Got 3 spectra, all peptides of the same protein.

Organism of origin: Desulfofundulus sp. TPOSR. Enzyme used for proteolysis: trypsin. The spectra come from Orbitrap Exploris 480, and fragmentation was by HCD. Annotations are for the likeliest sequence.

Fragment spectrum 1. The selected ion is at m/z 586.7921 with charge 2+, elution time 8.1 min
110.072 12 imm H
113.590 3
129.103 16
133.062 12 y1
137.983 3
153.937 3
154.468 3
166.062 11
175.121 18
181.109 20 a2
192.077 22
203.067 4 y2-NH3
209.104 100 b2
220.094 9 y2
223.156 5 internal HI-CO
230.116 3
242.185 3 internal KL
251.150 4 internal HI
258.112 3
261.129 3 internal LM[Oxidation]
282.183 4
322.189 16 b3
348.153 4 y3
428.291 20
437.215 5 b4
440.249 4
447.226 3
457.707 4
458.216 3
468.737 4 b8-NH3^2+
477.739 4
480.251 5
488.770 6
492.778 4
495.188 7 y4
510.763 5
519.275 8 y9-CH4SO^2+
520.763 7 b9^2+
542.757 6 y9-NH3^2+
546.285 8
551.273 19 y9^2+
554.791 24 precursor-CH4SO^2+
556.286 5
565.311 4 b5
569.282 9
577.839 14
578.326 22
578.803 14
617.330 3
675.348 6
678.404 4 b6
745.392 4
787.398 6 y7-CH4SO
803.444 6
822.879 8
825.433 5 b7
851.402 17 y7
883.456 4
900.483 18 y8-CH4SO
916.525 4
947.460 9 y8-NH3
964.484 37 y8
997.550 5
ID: AHIDKLM[Oxidation]QSN
Chance of being right: 0.99

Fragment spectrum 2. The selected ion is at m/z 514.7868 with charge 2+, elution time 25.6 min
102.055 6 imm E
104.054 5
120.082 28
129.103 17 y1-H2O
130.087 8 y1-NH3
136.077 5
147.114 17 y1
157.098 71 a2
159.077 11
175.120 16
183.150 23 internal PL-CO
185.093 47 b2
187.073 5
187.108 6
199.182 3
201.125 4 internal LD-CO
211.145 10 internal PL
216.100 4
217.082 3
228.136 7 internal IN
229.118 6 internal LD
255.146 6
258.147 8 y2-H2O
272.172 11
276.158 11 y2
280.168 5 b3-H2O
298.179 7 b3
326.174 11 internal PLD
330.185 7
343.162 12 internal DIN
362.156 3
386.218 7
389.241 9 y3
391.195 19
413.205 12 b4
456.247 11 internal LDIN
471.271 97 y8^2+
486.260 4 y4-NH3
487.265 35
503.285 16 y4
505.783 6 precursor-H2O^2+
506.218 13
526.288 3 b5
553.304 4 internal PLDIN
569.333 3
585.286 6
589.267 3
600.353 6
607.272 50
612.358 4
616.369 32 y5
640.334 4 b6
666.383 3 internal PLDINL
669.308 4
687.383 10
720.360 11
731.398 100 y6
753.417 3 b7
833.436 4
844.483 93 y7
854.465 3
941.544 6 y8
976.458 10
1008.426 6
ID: SPLDINLEK
Chance of being right: 0.99

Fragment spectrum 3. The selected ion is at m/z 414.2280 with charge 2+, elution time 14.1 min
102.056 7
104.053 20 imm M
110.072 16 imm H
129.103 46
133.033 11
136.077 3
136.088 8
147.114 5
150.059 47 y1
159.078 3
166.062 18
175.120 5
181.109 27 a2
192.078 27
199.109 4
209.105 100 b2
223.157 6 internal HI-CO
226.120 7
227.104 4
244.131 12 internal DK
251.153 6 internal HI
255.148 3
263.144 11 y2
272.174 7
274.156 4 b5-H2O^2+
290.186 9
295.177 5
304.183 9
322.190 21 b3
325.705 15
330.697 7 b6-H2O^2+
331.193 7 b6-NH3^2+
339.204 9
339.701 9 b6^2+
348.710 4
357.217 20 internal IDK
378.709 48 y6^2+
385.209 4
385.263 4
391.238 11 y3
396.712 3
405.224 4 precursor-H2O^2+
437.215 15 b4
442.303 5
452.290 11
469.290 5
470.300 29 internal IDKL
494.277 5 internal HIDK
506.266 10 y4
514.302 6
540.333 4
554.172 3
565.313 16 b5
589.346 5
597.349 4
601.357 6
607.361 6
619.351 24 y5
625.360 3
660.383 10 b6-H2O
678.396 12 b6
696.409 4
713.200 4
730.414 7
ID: AHIDKLM
Chance of being right: 0.99

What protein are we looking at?
CO-methylating acetyl-CoA synthase corrinoid iron-sulfur protein small subunit /acetyl-CoA decarbonylase/synthase delta subunit (SAMN02745219_00977, A0A1M6DMW6, Desulfofundulus thermosubterraneus).

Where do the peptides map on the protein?
SPLDINLEK (180-188), AHIDKLM (305-311), AHIDKLMQSN (305-314).

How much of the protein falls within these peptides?
That is 19 of 316 residues, so 6%.